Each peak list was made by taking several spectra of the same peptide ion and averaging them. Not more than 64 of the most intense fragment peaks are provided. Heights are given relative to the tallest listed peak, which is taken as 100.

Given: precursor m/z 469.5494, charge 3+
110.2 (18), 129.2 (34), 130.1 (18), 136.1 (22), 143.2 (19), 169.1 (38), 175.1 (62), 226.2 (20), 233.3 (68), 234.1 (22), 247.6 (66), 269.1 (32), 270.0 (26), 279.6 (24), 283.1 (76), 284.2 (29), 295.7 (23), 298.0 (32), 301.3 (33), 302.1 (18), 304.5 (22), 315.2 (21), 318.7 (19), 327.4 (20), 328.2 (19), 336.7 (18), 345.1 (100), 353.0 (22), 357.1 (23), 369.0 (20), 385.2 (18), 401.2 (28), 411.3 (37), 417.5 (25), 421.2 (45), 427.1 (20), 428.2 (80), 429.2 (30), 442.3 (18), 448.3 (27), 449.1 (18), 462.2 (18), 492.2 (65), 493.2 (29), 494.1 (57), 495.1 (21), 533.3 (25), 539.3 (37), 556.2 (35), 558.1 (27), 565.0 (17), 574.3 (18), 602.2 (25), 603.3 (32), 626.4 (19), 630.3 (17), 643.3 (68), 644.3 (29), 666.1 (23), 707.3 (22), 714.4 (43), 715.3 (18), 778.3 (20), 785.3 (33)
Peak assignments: 110.2 H immonium, 175.1 y1, 279.6 b4^2, 315.2 b5^2, 328.2 y3-NH3, 345.1 y3, 385.2 b7-H2O^2, 421.2 b3, 492.2 y4, 493.2 y4+i, 494.1 y9^2, 558.1 b4, 602.2 y5-H2O, 630.3 y11^2, 707.3 y6, 778.3 y7
ID: M(+15.99)LC(+57.02)HAASQM(+15.99)GIR
Posterior probability: 0.99
Modified residues: oxidation on M1, carbamidomethylation on C3 and oxidation on M9 | Molecular formula: C55H95N19O18S3 | Intensity explained: 28% | Cleavages seen: 8 of 11

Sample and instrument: The sample comes from Zea mays. Frag. method: HCD. The fragment scans are low resolution (about ±0.5 m/z).